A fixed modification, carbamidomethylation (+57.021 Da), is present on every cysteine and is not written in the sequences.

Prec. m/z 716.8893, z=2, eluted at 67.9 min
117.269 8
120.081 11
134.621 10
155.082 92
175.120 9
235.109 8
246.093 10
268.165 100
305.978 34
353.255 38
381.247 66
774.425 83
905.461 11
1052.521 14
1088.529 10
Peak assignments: imm. F at 120.081, b(2) at 155.082, b(3) at 268.165, a(4) at 353.255, b(4) at 381.247, y(7) at 774.425, y(8) at 905.461, y(9) at 1052.521
Proposed peptides:
1) [+26.0157]-AGLIFMPGTIQMK - 40%
Observed mass: 1431.764 Da

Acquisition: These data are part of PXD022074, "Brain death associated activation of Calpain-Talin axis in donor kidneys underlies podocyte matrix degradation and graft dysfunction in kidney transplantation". In terms of species, the sample is from Homo sapiens. Recorded for this sample: run type: fraction series; material: kidney cortex biopsy, pooled; fraction: gel slice 12. Cleaved with trypsin. Instrument: Q Exactive HF.